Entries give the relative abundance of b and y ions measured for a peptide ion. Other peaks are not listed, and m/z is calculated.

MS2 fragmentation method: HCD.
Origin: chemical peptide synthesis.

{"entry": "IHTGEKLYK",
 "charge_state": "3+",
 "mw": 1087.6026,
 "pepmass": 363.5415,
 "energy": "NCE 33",
 "Mz": [147.113, 310.176, 251.150, 423.260, 737.419, 838.467, 551.355, 419.737, 352.198, 488.267, 666.357, 333.682, 369.213, 538.262, 680.398, 409.219, 212.134],
 "RelativeIntensity": [100, 95, 71, 44, 21, 17, 14, 13, 10, 10, 10, 8, 8, 7, 5, 4, 2],
 "assignment": ["y1", "y2", "b2", "y3", "y6", "y7", "y4", "y7^2", "b3", "y8^2", "b6", "b6^2", "y6^2", "b5", "y5", "b4", "y3^2"]}

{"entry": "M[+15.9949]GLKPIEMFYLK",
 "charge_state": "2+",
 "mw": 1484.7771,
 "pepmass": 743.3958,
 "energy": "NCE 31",
 "Mz": [1040.548, 147.113, 318.148, 260.197, 1063.531, 916.463, 205.064, 423.260, 1226.595, 532.269, 458.735, 1168.643, 701.369, 785.423, 584.825, 830.412, 570.329, 1339.679, 943.496, 656.380],
 "RelativeIntensity": [100, 55, 49, 42, 29, 28, 26, 23, 18, 16, 15, 15, 13, 12, 11, 9, 8, 8, 7, 6],
 "assignment": ["y8", "y1", "b3", "y2", "b9", "b8", "b2", "y3", "b10", "b9^2", "b8^2", "y9", "y5", "b7", "y9^2", "y6", "y4", "b11", "y7", "b6"]}

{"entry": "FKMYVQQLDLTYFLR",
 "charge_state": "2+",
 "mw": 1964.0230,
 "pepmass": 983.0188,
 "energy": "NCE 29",
 "Mz": [1296.695, 276.171, 1168.636, 1395.763, 927.493, 1040.578, 669.343, 407.211, 812.466, 1558.826, 570.274, 909.485, 1689.867, 699.382, 598.335, 435.271, 797.401, 925.460, 1038.544, 175.119, 1153.571, 288.203, 845.437, 1266.655, 648.851, 1530.766, 1790.919],
 "RelativeIntensity": [100, 61, 54, 53, 52, 52, 48, 44, 39, 32, 28, 28, 28, 25, 20, 19, 19, 18, 17, 16, 15, 8, 7, 6, 2, 2, 1],
 "assignment": ["y10", "b2", "y9", "y11", "y7", "y8", "b5", "b3", "y6", "y12", "b4", "y14^2", "y13", "y5", "y4", "y3", "b6", "b7", "b8", "y1", "b9", "y2", "y13^2", "b10", "y10^2", "b12", "b14"]}

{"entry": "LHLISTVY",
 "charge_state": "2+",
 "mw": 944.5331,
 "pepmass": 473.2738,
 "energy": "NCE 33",
 "Mz": [182.081, 364.234, 251.150, 477.318, 665.398, 564.350, 281.150, 764.466, 832.456],
 "RelativeIntensity": [100, 62, 42, 29, 14, 6, 5, 4, 2],
 "assignment": ["y1", "b3", "b2", "b4", "b6", "b5", "y2", "b7", "y7"]}

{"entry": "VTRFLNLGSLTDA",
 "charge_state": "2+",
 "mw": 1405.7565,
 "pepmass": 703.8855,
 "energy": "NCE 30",
 "Mz": [988.557, 1101.641, 306.130, 844.504, 205.082, 901.525, 731.420, 601.848, 617.377, 494.782, 1202.689, 357.224, 201.123, 419.214, 451.266, 504.293, 422.756, 676.351, 563.267, 659.362, 790.394, 366.214, 506.246, 1206.648],
 "RelativeIntensity": [100, 72, 60, 57, 52, 51, 50, 43, 37, 21, 21, 18, 17, 10, 10, 9, 6, 6, 5, 5, 4, 3, 3, 3],
 "assignment": ["b9", "b10", "y3", "b7", "y2", "b8", "b6", "b11^2", "b5", "b9^2", "b11", "b3", "b2", "y4", "b8^2", "b4", "b7^2", "y7", "y6", "b12^2", "y8", "b6^2", "y5", "y11"]}

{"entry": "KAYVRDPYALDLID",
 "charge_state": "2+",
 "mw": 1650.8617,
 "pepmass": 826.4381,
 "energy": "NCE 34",
 "Mz": [646.835, 703.377, 532.780, 1292.663, 733.399, 589.322, 247.129, 1064.552, 497.261, 1405.747, 200.139, 618.372, 759.919, 993.515, 1177.636, 363.203, 462.271, 1452.737],
 "RelativeIntensity": [100, 21, 18, 18, 17, 14, 13, 7, 6, 4, 3, 3, 3, 3, 3, 2, 1, 1],
 "assignment": ["b11^2", "b12^2", "b9^2", "b11", "b6", "b10^2", "y2", "b9", "b8^2", "b12", "b2", "b5", "b13^2", "b8", "b10", "b3", "b4", "y12"]}

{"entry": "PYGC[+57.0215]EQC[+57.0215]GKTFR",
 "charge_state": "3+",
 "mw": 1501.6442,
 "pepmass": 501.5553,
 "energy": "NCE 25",
 "Mz": [621.771, 703.303, 261.123, 593.261, 423.235, 608.352, 768.382, 513.245, 448.724, 175.119, 318.145, 384.695, 551.330, 607.218, 896.441, 1025.483, 322.187, 478.175, 735.277],
 "RelativeIntensity": [100, 78, 11, 7, 6, 5, 5, 4, 3, 2, 2, 2, 2, 2, 2, 2, 1, 1, 1],
 "assignment": ["y10^2", "y11^2", "b2", "y9^2", "y3", "y5", "y6", "y8^2", "y7^2", "y1", "b3", "y6^2", "y4", "b5", "y7", "y8", "y2", "b4", "b6"]}

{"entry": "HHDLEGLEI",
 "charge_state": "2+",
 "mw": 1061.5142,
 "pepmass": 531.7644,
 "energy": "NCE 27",
 "Mz": [802.384, 689.300, 931.427, 132.102, 345.154, 466.217, 632.279, 275.125, 261.145],
 "RelativeIntensity": [100, 74, 62, 58, 29, 24, 15, 14, 12],
 "assignment": ["b7", "b6", "b8", "y1", "b6^2", "b8^2", "b5", "b2", "y2"]}

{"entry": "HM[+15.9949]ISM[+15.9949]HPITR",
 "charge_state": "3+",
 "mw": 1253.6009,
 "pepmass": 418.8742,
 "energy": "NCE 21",
 "Mz": [486.303, 243.655, 385.160, 559.278, 485.761, 632.253, 769.312, 285.102, 312.185, 389.251, 623.362, 276.167, 429.219, 175.119, 485.218, 490.228, 857.430, 433.686],
 "RelativeIntensity": [100, 79, 51, 32, 25, 14, 14, 10, 8, 8, 7, 6, 6, 3, 3, 2, 2, 1],
 "assignment": ["y4", "y4^2", "b6^2", "y9^2", "y8^2", "b5", "b6", "b2", "y5^2", "y3", "y5", "y2", "y7^2", "y1", "b4", "b8^2", "y7", "b7^2"]}

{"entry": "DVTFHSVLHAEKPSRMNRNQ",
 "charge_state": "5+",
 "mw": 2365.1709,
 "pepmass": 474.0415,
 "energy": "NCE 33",
 "Mz": [635.327, 665.836, 589.641, 501.749, 147.076, 630.317, 489.913, 565.796, 734.365, 215.103, 444.226, 527.607, 790.907, 883.958, 840.442, 554.283, 453.222, 684.350, 334.835, 377.533, 261.119, 450.235],
 "RelativeIntensity": [100, 87, 83, 65, 53, 53, 52, 46, 29, 28, 24, 23, 17, 15, 14, 8, 7, 6, 5, 3, 2, 2],
 "assignment": ["y16^3", "y11^2", "y15^3", "y8^2", "y1", "y10^2", "y12^3", "y9^2", "y12^2", "b2", "y11^3", "y13^3", "y13^2", "y15^2", "y14^2", "b10^2", "y7^2", "y17^3", "y8^3", "y9^3", "y2", "b8^2"]}

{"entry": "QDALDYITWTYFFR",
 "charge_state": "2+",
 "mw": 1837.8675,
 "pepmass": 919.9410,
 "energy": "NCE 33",
 "Mz": [919.446, 920.436, 1020.494, 315.130, 1133.578, 1296.641, 244.093, 1411.668, 175.119, 733.367, 632.319, 469.256, 322.187, 1524.752, 543.241],
 "RelativeIntensity": [100, 88, 82, 50, 42, 42, 34, 32, 29, 24, 16, 12, 5, 5, 4],
 "assignment": ["y6", "b8", "y7", "b3", "y8", "y9", "b2", "y10", "y1", "y5", "y4", "y3", "y2", "y11", "b5"]}